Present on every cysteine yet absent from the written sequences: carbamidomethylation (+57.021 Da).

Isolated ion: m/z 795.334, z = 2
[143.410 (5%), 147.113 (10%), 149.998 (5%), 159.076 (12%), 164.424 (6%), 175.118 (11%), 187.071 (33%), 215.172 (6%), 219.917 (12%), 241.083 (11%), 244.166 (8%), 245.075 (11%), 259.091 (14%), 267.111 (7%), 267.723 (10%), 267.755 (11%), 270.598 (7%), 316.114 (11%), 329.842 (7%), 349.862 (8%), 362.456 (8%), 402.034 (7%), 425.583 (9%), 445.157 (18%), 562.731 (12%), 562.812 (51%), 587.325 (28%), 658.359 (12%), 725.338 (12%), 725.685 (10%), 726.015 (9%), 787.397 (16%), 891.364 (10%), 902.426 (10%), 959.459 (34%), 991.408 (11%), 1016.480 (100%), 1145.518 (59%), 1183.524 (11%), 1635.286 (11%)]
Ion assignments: 175.12 is y1; 587.33 is y5; 658.36 is y6; 787.40 is y7; 902.43 is y8; 959.46 is y9; 1016.48 is y10; 1145.52 is y11; 187.07 is b2; 316.11 is b3; 445.16 is b4; 159.08 is a2; 241.08 is internal EE-H2O; 245.08 is internal DQ(deam); 259.09 is internal EE
Proposed peptide: DAEEEGGDQ(deam)AGQNIR 0.99
PTMs: deamidation on Q9
Monoisotopic mass: 1588.6601 Da
Intensity explained: 59%
Bonds covered: 10 of 14
Protein match: Pre-mRNA-splicing factor ATP-dependent RNA helicase PRP16 (DHX38, Q92620)
Species: Homo sapiens
Precursor neutral mass: 1588.653 Da

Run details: organism=Homo sapiens. Sample details: strain: NB4; material: cells; medium: RPMI-1640; method: label-free nanoLC-MS/MS, Q Exactive, Top10 HCD. For digestion, trypsin was used. These are HCD spectra.